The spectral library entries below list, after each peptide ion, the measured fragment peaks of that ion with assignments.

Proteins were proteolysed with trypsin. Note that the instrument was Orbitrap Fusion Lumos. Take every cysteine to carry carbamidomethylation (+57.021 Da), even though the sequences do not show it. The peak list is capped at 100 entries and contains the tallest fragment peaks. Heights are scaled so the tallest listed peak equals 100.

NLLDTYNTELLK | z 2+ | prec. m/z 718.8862
129.102/3 [y1-H2O+]
130.086/2 [y1-NH3+]
136.075/2 [Imm-Y]
138.091/2
141.102/2
147.113/6 [y1+]
155.118/9
175.119/1
183.112/13
199.180/4 [LL-CO internal]
200.139/100 [a2+]
201.123/2
203.102/3 [TE-CO internal]
211.108/1 [b2-NH3+]
216.097/3 [NT internal]
217.082/2 [DT internal]
227.176/2 [LL internal]
228.134/32 [b2+]
229.115/3
229.141/2
231.098/3 [TE internal]
235.074/2
237.123/1
260.196/5 [y2+]
278.113/2 [YN internal]
282.181/4
296.196/1
323.206/4 [b3-H2O+]
324.191/4 [b3-NH3+]
330.167/2 [LDT internal]
341.217/19 [b3+]
344.182/2 [TEL internal]
345.140/3 [NTE internal]
352.187/1
362.136/1
373.280/9 [y3+]
378.133/1
379.162/2 [TYN internal]
422.192/1
441.200/1
447.221/1
456.246/1 [b4+]
458.221/4 [NTEL internal]
463.185/1
484.312/1 [y4-H2O+]
494.188/2 [DTYN internal]
502.324/6 [y4+]
530.330/1
554.286/1
571.308/1
577.219/3
591.241/2
595.228/3
603.370/8 [y5+]
609.252/2
631.378/5
688.252/1
689.244/1
700.393/2
704.321/3
706.261/7
722.334/1
724.275/4
744.461/9
792.349/1
801.343/1
802.325/1
819.352/5
820.342/5
837.360/6
843.528/8
880.476/14 [y7+]
915.410/1
932.432/3
933.419/5
950.449/3
963.513/2 [y8-H2O+]
972.569/4
981.522/22 [y8+]
1041.595/1
1059.603/9
1063.530/2
1078.534/9 [y9-H2O+]
1096.548/49 [y9+]
1142.648/4
1191.618/5 [y10-H2O+]
1206.635/2
1209.633/39 [y10+]
1219.606/1
1332.701/5
ID confidence: very high

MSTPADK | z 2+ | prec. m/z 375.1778
101.071/3
104.053/57 [Imm-M]
110.071/3
116.070/1
118.068/2
120.081/7
125.070/1
129.093/1
129.102/13 [y1-H2O+]
130.086/8 [y1-NH3+]
136.074/1
141.102/6 [PA-CO internal]
143.081/3
146.063/18
147.112/17 [y1+]
153.065/1
153.101/2
155.081/1
157.097/2
161.092/1 [ST-CO internal]
168.248/1
169.096/8 [PA internal]
171.076/3 [ST-H2O internal]
171.112/3 [TP-CO internal]
173.074/3
175.118/3
177.102/6
181.097/2 [TP-H2O internal]
183.056/2
184.041/1
189.086/2 [ST internal]
191.084/15 [a2+]
199.107/3 [TP internal]
201.069/9 [b2-H2O+]
202.978/4
204.133/3
209.091/3
215.618/11 [y4++]
216.117/2 [y4++ iso1]
216.978/2
219.079/6 [b2+]
226.118/5
226.156/2
234.143/2
235.107/1
244.128/5 [y2-H2O+]
244.163/3
245.112/2 [y2-NH3+]
248.158/1
252.133/4
257.136/3 [y5-H2O++]
262.139/35 [y2+]
284.123/35 [PAD internal]
291.647/2
294.955/3
296.950/11
302.129/5
314.956/2
331.197/3
333.176/19 [y3+]
343.159/2
385.171/4 [TPAD internal]
402.194/4
412.219/9 [y4-H2O+]
430.228/100 [y4+]
442.189/1
454.192/1
466.195/2
487.249/2
513.266/4 [y5-H2O+]
531.277/15 [y5+]
565.260/15
574.284/2
582.290/3
600.297/2 [y6-H2O+]
618.306/26 [y6+]
ID confidence: very high

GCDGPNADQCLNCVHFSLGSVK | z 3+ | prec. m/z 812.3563
101.071/9 [Imm-Q]
110.071/5 [Imm-H]
117.102/9
127.050/7
127.086/5 [GP-CO internal]
129.102/7 [y1-H2O+]
130.086/7 [y1-NH3+]
133.043/11 [Imm-C(cam)]
143.117/3
147.113/15 [y1+]
155.081/3 [GP internal]
167.081/7
175.118/4
184.006/3
184.108/9 [PN-CO internal]
185.055/3
185.091/2
186.087/3 [NA internal]
190.064/7 [a2+]
201.032/11
212.103/34 [PN internal]
218.059/17 [b2+]
224.102/4
229.128/2
232.112/6 [CV-CO internal]
242.076/11
244.093/6 [DQ internal]
246.127/3
246.155/3
246.181/6 [y2+]
252.098/3
260.106/14 [CV internal]
269.124/5 [GPN internal]
283.139/5 [PNA internal]
313.114/3
315.131/3 [ADQ internal]
333.085/8 [b3+]
333.213/5 [y3+]
339.129/4
340.160/3 [GPNA internal]
366.138/3
381.139/4
384.148/5
388.164/3 [CLN internal]
390.234/15 [y4+]
393.225/3
398.168/7 [PNAD internal]
404.123/4 [DQC internal]
437.742/5 [y8++]
438.161/5
455.187/10
475.161/3 [ADQC internal]
503.319/7 [y5+]
507.269/4
511.211/2 [NCVH internal]
567.294/3 [y10++]
568.229/2
584.180/4 [b6-NH3+]
590.351/22 [y6+]
617.745/2
638.301/4
682.787/2
683.301/4
710.366/2
728.371/2
737.419/29 [y7+]
752.351/2 [y13-NH3++]
763.304/2
809.372/14
856.481/2
874.478/46 [y8+]
883.405/3
895.359/3
967.432/3
969.404/16
973.552/7 [y9+]
974.543/4
1024.486/4
1051.982/5 [y19++]
1056.432/16
1133.574/14 [y10+]
1136.474/7 [b21-NH3++]
1153.485/100
1247.620/29 [y11+]
1249.601/3
1258.574/2
1267.531/4
1268.515/4
1279.491/2
1360.706/7 [y12+]
1360.718/6
1364.579/45
1520.740/18 [y13+]
1521.716/5
1614.746/6
1631.772/24 [y14-NH3+]
1648.787/8 [y14+]
1763.832/15 [y15+]
1834.846/15 [y16+]
2045.940/16 [y18+]
ID confidence: very high

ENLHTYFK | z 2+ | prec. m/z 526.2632
101.071/5
110.071/4 [Imm-H]
120.081/100 [Imm-F]
122.071/8
129.102/33 [y1-H2O+]
129.113/2
130.086/23 [y1-NH3+]
131.118/2
136.076/27 [Imm-Y]
147.113/40 [y1+]
150.066/9
159.091/2
165.102/23
167.092/90
175.119/4
183.112/2
185.165/2
186.089/2
195.088/3
197.165/2
200.139/2
201.123/9
215.102/5
229.118/3
235.108/3
235.156/2
242.080/4
242.149/4
244.092/3 [b2+]
244.167/4
259.108/7
263.150/6
272.171/13
276.134/24
276.170/6 [y2-H2O+]
280.176/47
285.156/4
288.118/8
294.181/44 [y2+]
308.171/41
330.166/2
350.136/2
357.176/3 [b3+]
385.255/2
400.265/10
401.203/5
409.218/6
413.250/4
423.186/3
427.268/4
451.184/5
457.244/9 [y3+]
471.583/2
478.249/5
481.314/2
498.337/16
506.235/3
508.330/2
509.309/3
524.246/27
528.281/18
550.262/8
558.203/2
564.262/2
567.288/6 [a5+]
570.265/2
577.271/3 [b5-H2O+]
578.261/3 [b5-NH3+]
586.368/7
595.282/67 [b5+]
598.248/2
643.310/3
662.356/2
673.394/5
685.329/3
713.323/11
730.356/10
730.413/16
730.419/5
740.332/5 [b6-H2O+]
744.355/41
758.345/45 [b6+]
775.434/2
828.428/2
839.427/2
845.447/34
857.439/33
860.395/4
877.413/5 [a7+]
905.412/6 [b7+]
956.472/16
956.479/7
973.505/24
1006.497/40
1033.511/7
1051.519/62 [prec+]
1086.592/10
1201.617/11
1300.679/9
1411.710/5
ID confidence: high